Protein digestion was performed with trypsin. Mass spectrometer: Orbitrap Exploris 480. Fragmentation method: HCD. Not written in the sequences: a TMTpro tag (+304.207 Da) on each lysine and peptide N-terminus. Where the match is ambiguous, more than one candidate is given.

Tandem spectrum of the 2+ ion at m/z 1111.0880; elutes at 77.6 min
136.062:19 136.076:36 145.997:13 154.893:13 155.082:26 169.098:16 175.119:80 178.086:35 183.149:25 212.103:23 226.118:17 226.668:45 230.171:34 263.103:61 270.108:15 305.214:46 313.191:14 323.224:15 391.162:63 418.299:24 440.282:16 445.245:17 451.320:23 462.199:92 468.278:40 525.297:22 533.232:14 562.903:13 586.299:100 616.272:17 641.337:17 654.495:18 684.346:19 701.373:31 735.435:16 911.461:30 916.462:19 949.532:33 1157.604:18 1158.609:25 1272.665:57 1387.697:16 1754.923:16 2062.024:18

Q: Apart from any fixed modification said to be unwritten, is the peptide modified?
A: No modification to report.

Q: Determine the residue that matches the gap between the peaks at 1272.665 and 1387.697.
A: Delta = 115.032; match: aspartate (D) (residue mass 115.027).

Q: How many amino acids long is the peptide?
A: Residues: 16.

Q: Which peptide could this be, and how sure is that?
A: YGPIVDVYVPLDFYTR
Certainty: confident, 99%

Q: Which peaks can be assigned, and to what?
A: {"136.08": "Y immonium", "175.12": "y1", "305.21": "intact tag", "440.28": "a1", "468.28": "b1", "525.30": "b2", "586.30": "y4", "735.44": "b4", "911.46": "y7", "949.53": "b6", "1272.67": "y10", "1387.70": "y11"}